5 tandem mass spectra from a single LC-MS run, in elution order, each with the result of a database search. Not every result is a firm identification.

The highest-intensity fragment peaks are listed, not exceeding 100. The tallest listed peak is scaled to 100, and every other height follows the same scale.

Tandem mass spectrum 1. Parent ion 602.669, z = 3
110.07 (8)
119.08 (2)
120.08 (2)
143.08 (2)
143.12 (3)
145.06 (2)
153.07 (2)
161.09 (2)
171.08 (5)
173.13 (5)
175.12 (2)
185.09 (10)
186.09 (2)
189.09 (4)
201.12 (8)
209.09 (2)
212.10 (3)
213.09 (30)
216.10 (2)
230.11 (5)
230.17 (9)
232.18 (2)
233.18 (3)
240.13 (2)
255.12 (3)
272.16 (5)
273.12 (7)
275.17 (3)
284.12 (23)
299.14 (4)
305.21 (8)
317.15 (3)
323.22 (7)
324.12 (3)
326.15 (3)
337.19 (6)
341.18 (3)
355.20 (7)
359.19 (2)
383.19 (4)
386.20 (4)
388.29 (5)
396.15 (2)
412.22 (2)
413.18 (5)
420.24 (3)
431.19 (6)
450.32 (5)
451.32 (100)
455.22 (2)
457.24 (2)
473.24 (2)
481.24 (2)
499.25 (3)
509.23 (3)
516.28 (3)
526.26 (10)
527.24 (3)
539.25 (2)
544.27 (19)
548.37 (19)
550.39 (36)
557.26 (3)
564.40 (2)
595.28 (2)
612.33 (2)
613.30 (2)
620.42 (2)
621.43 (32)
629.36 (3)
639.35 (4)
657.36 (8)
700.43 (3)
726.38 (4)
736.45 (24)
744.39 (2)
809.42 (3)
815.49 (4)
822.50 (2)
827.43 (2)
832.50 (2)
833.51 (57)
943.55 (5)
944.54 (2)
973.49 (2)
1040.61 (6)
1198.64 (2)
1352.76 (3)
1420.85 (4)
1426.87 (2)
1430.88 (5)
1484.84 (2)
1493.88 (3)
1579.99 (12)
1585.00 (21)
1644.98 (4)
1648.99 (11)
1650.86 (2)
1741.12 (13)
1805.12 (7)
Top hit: LSGQSAISTQPDAVK[+304.2071] (confidence 99%)
Mods: a TMTpro tag on K15
Chemical formula: C71[13C]7H133N19[15N]2O27
Calculated monoisotopic mass: 1804.9855 Da
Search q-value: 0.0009
Peak annotations: SG internal = 145.06, ST-CO internal = 161.09, ST-H2O internal = 171.08, a2 = 173.13, PD-CO internal = 185.09, GQ internal = 186.09, ST internal = 189.09, b2 = 201.12, TQ-H2O internal = 212.10, PD internal = 213.09, QS internal = 216.10, TQ internal = 230.11, b3-H2O = 240.13, SAI internal = 272.16, SGQ internal = 273.12, PDA internal = 284.12, STQ-H2O internal = 299.14, cleaved tag = 305.21, STQ internal = 317.15, SAIS internal = 359.19, PDAV internal = 383.19, b4 = 386.20, y1 = 451.32, b5-H2O = 455.22, b5 = 473.24, a6 = 516.28, b6-H2O = 526.26, b6-NH3 = 527.24, b6 = 544.27, y2 = 550.39, y3 = 621.43, a7 = 629.36, b7-H2O = 639.35, b7 = 657.36, b8-H2O = 726.38, y4 = 736.45, b8 = 744.39, y5-H2O = 815.49, b9-H2O = 827.43, y5 = 833.51, y6-H2O = 943.55, y6-NH3 = 944.54, b10 = 973.49

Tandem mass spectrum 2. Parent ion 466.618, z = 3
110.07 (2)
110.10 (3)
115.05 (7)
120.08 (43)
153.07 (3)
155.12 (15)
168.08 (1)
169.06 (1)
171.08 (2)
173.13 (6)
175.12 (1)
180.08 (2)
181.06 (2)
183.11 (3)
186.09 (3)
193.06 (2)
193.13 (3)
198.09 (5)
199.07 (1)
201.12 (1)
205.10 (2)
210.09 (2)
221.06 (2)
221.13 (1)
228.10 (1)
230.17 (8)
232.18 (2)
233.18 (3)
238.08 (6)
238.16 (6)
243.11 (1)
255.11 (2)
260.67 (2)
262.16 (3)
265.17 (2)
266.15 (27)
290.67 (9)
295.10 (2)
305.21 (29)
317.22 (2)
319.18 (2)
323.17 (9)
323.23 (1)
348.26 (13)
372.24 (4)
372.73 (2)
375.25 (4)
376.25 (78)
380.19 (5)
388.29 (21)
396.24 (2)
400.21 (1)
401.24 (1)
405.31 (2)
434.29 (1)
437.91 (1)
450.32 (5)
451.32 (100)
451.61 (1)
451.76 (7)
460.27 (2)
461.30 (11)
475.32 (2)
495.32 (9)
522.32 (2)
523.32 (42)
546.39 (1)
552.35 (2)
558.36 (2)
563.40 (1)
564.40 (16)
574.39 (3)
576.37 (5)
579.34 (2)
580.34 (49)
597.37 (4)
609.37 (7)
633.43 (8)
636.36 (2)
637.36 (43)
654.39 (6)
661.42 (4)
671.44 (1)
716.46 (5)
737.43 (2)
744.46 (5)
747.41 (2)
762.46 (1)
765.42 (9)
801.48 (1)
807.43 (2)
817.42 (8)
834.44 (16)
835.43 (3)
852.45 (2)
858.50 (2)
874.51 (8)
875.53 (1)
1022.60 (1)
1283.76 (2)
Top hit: [+304.2071]-AFGGQS[-18.0106]LK[+304.2071] (confidence 90%)
Mods: a TMTpro tag on the N-terminus, dehydration on S6 and a TMTpro tag on K8
Chemical formula: C52[13C]14H106N12[15N]4O16
Calculated monoisotopic mass: 1396.8324 Da
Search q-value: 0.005
Peak annotations: GG internal = 115.05, imm F = 120.08, S[-18.0106]L-CO internal = 155.12, QS[-18.0106]-H2O internal = 180.08, S[-18.0106]L internal = 183.11, GQ internal = 186.09, QS[-18.0106] internal = 198.09, FG internal = 205.10, GGQ internal = 243.11, GQS[-18.0106] internal = 255.11, cleaved tag = 305.21, y3²⁺ = 317.22, a1 = 348.26, y4-H2O²⁺ = 372.24, y4-NH3²⁺ = 372.73, b1 = 376.25, y5-NH3²⁺ = 401.24, y1-NH3 = 434.29, y1 = 451.32, a2 = 495.32, b2 = 523.32, y2-H2O = 546.39, a3 = 552.35, y2 = 564.40, b3 = 580.34, a4 = 609.37, y3 = 633.43, b4 = 637.36, a5 = 737.43, y4-NH3 = 744.46, b5-H2O = 747.41, b5 = 765.42, y5-NH3 = 801.48, b6-NH3 = 817.42, b6 = 834.44, y6-NH3 = 858.50, y6 = 875.53, y7 = 1022.60

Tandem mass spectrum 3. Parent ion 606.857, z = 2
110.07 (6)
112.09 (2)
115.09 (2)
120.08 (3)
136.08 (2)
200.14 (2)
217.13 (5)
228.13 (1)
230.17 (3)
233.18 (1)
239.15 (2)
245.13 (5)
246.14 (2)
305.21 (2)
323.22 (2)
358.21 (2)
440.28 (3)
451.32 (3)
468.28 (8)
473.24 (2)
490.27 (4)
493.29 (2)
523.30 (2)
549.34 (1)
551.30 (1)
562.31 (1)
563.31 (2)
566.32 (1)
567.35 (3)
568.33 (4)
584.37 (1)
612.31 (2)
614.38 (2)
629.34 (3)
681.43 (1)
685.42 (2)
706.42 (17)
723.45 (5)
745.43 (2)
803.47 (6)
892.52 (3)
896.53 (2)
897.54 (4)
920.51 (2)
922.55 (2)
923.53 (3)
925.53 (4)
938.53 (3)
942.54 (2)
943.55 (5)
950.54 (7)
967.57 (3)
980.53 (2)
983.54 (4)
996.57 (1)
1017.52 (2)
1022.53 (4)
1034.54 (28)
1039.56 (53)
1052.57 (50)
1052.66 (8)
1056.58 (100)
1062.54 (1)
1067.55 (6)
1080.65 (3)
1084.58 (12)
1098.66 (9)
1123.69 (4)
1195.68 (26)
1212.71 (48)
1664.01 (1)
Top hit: [+304.2071]-YVRPFLN (confidence 50%); none of these (confidence 50%)
Peak annotations: imm R-NH3 = 112.09, imm F = 120.08, imm Y = 136.08, y2-H2O = 228.13, y2 = 246.14, cleaved tag = 305.21, a1 = 440.28, b1 = 468.28, y4-NH3 = 473.24, y4 = 490.27, b2 = 567.35, y5-NH3 = 629.34, b3-NH3 = 706.42, b3 = 723.45, y6 = 745.43, b4-NH3 = 803.47, b5-NH3 = 950.54, b5 = 967.57, a6 = 1052.66, b6 = 1080.65, precursor = 1212.71

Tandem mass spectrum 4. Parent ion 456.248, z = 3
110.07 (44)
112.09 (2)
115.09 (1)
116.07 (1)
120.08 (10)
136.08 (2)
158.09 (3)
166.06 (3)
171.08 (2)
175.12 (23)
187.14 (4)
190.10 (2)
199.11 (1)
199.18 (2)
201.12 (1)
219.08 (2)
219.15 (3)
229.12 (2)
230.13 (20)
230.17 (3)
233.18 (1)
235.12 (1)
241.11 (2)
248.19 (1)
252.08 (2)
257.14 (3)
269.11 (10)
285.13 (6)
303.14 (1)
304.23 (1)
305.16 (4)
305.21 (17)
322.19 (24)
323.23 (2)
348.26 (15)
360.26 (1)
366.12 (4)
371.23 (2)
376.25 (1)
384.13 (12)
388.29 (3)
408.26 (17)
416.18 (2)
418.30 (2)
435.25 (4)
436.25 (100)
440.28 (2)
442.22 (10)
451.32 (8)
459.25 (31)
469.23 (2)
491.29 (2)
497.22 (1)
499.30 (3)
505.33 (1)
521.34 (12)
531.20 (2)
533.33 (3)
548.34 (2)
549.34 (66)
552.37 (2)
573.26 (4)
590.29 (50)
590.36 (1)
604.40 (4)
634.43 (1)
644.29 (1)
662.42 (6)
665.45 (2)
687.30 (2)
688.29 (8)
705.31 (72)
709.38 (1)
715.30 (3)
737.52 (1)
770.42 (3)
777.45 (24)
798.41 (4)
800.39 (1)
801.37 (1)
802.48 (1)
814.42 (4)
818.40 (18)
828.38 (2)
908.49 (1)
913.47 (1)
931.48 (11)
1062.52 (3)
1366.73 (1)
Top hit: [+304.2071]-MLIDMHFR (confidence 99%)
Mods: a TMTpro tag on the N-terminus
Chemical formula: C55[13C]7H100N14[15N]2O14S2
Calculated monoisotopic mass: 1365.7222 Da
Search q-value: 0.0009
Peak annotations: imm H = 110.07, imm R-NH3 = 112.09, imm F = 120.08, y1-NH3 = 158.09, y1 = 175.12, ID-CO internal = 201.12, ID internal = 229.12, y3²⁺ = 230.13, MH-CO internal = 241.11, HF-CO internal = 257.14, MH internal = 269.11, HF internal = 285.13, y2-NH3 = 305.16, cleaved tag = 305.21, y2 = 322.19, DMH internal = 384.13, a1 = 408.26, MHF internal = 416.18, b1 = 436.25, y3-NH3 = 442.22, y3 = 459.25, IDMH internal = 497.22, a2 = 521.34, DMHF internal = 531.20, b2 = 549.34, y4-NH3 = 573.26, y4 = 590.29, a3 = 634.43, b3 = 662.42, y5-H2O = 687.30, y5-NH3 = 688.29, y5 = 705.31, b4 = 777.45, y6-H2O = 800.39, y6-NH3 = 801.37, y6 = 818.40, b5 = 908.49, y7-H2O = 913.47, y7 = 931.48, precursor = 1366.73

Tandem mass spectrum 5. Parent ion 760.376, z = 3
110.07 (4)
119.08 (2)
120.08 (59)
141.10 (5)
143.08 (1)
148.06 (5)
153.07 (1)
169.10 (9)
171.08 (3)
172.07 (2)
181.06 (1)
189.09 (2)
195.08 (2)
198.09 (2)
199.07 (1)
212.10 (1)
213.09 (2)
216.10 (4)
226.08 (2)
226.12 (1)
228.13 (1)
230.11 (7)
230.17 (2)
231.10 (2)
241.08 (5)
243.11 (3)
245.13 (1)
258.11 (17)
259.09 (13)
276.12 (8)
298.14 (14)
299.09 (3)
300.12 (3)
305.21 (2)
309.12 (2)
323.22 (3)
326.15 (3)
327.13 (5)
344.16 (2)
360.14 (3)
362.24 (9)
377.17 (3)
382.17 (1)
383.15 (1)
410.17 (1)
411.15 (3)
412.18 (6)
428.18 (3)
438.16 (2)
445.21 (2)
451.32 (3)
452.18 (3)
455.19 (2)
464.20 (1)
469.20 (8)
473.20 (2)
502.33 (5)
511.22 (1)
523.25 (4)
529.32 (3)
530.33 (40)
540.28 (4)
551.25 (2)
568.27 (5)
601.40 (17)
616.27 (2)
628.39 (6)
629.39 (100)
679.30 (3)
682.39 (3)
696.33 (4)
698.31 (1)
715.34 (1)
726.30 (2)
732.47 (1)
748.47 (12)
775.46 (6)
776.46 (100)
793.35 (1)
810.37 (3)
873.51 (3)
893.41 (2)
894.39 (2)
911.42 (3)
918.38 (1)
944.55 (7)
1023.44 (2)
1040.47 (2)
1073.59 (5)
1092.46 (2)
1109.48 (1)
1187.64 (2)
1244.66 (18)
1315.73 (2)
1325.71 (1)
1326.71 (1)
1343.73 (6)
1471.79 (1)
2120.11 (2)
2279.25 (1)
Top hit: [+304.2071]-GPAVFPAENGVQNTESTQE (confidence 99%)
Mods: a TMTpro tag on the N-terminus
Chemical formula: C91[13C]7H152N24[15N]2O36
Calculated monoisotopic mass: 2278.1038 Da
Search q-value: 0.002
Peak annotations: imm F = 120.08, PA-CO internal = 141.10, y1 = 148.06, PA internal = 169.10, ST-H2O internal = 171.08, NG internal = 172.07, ST internal = 189.09, NT-H2O internal = 198.09, TQ-H2O internal = 212.10, TE-H2O internal = 213.09, NT internal = 216.10, VQ internal = 228.13, TQ internal = 230.11, TE internal = 231.10, QN internal = 243.11, FP internal = 245.13, y2-H2O = 258.11, y2-NH3 = 259.09, y2 = 276.12, PAE internal = 298.14, cleaved tag = 305.21, QNT-H2O internal = 326.15, QNT internal = 344.16, y3-NH3 = 360.14, b1 = 362.24, y3 = 377.17, PAEN internal = 412.18, FPAE internal = 445.21, y4 = 464.20, PAENG internal = 469.20, QNTE internal = 473.20, a3 = 502.33, b3 = 530.33, PAENGV internal = 568.27, a4 = 601.40, b4 = 629.39, a5 = 748.47, b5 = 776.46, b6 = 873.51, y8-H2O = 918.38, b7 = 944.55, b8 = 1073.59, b9 = 1187.64, b10 = 1244.66, a11 = 1315.73, b11-H2O = 1325.71, b11-NH3 = 1326.71, b11 = 1343.73, b12 = 1471.79

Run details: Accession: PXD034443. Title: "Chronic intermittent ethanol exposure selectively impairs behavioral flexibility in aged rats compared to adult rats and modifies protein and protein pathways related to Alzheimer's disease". The sample was obtained from Rattus norvegicus. Sample conditions: material: hippocampus; time: young adult (8 weeks old at start); tmt mix: ethanol gavage and water gavage rats; fraction: 15. Digestion: trypsin. Acquisition instrument: Q Exactive HF.